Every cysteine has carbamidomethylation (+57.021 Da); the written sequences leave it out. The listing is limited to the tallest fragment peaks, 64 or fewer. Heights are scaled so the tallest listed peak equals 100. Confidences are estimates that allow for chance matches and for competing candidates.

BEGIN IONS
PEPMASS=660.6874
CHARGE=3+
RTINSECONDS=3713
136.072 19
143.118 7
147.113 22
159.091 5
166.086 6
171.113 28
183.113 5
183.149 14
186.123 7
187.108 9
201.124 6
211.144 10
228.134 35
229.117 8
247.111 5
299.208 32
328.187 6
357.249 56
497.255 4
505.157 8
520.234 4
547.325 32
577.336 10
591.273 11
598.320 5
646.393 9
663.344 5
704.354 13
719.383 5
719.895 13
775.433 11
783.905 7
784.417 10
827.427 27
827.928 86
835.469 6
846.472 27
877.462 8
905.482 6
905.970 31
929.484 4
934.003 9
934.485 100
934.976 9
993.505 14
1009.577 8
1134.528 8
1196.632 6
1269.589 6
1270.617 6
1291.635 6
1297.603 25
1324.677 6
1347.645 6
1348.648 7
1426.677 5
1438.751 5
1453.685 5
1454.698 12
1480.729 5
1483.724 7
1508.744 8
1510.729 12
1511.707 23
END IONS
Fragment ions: 357.249: y3, 228.134: b3, 171.113: b2, 827.427: y14++, 147.113: y1, 577.336: y5, 1009.577: y8, 143.118: a2, 783.905: y13++, 905.482: y16++, 1324.677: y11, 719.383: y12++, 598.320: y10++
Candidate: LGGVSELEADRYLGYPIK [99%]
Backbone bonds with an ion: 11 of 17
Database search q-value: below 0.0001
Protein match: CSN8/PSMD8/EIF3K domain-containing protein (SMACR_03534, A0A8S9A2V4)
Measured neutral mass: 1979.040 Da

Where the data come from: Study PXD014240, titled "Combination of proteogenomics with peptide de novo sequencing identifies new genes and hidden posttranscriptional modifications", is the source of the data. The biological material was derived from Sordaria macrospora. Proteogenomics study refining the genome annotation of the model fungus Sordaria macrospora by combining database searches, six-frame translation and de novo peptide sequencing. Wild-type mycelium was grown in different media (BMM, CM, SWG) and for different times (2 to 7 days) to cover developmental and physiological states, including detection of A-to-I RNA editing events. Conditions of this sample: strain: R19027 (wild type); genotype: wild type; genome: PRJNA391581; material: mycelium; time: 7 days; medium: BMM liquid medium; method: trypsin digestion, pH 8. The enzyme used for digestion was trypsin.